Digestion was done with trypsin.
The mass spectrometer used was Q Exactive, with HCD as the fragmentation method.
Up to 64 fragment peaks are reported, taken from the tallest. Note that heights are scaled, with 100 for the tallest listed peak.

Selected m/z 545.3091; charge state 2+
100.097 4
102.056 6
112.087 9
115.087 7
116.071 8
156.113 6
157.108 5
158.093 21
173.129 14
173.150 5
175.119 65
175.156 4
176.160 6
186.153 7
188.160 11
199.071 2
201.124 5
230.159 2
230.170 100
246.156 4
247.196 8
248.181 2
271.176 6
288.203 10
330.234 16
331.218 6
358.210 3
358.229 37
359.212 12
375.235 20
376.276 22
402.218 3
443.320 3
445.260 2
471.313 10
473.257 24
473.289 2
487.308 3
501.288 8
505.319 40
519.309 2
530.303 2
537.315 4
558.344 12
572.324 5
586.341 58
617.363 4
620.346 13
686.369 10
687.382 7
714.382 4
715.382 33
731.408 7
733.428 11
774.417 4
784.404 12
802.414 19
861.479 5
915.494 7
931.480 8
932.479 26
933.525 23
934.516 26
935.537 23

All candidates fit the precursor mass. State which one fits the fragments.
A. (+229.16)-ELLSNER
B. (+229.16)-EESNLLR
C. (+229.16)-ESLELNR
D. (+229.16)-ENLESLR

(+229.16)-ENLESLR, option D.

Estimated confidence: secure
Assigned peaks: whole tag at 230.170, y1 at 175.119, b3 at 586.341, b4 at 715.382, b2 at 473.257, y1-NH3 at 158.093, y3 at 375.235, b5 at 802.414, a3 at 558.344, b1 at 359.212, b5-H2O at 784.404, y2 at 288.203, immonium R-NH3 at 112.087, y6 at 731.408, b6 at 915.494, immonium E at 102.056, a1 at 331.218, y2-NH3 at 271.176, y1-H2O at 157.108, a5 at 774.417, y6-NH3 at 714.382, y5 at 617.363, y3-NH3 at 358.210, a2 at 445.260